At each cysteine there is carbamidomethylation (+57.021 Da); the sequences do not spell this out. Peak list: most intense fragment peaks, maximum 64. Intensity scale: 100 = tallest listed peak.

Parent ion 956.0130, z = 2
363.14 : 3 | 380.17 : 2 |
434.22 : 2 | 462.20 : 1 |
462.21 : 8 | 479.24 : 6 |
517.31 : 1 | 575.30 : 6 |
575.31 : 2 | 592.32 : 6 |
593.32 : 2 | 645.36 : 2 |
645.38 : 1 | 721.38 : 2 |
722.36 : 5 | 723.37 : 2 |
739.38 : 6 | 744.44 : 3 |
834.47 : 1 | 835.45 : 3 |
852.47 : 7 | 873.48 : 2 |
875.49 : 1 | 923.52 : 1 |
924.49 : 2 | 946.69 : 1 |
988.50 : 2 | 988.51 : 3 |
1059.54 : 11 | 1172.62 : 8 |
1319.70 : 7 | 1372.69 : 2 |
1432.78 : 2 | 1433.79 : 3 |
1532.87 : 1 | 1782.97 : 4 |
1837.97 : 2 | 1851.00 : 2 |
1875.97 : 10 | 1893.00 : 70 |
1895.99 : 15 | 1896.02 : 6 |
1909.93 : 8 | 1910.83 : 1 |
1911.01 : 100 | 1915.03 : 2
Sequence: QHNVLFIADEVQTGIAR [99%]
Mods: none | Calculated monoisotopic mass: 1910.0010 Da | Precursor error: +5.5 ppm | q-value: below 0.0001 | Source protein: ornithine aminotransferase (rocD, A0A3M7TM28) | Precursor neutral mass: 1910.011 Da
Assigned peaks: 363.14 b3-17, 380.17 b3, 462.21 b4-17, 479.24 b4, 517.31 y5, 575.30 b5-17, 592.32 b5, 645.36 y6, 721.38 b6-18, 722.36 b6-17, 739.38 b6, 744.44 y7, 834.47 b7-18, 835.45 b7-17, 852.47 b7, 873.48 y8, 923.52 b8, 988.50 y9, 1059.54 y10, 1172.62 y11, 1319.70 y12, 1432.78 y13, 1433.79 y13 M+1, 1782.97 y16, 1911.01 parent

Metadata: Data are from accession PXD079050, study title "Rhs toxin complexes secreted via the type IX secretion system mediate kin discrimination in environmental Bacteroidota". Species of origin: Chryseobacterium nematophagum. Conditions of this sample: material: culture supernatant (secreted proteins); genotype: wild type; time: overnight culture; extract: TCA precipitation. The proteins underwent trypsin digestion. Instrument | timsTOF HT.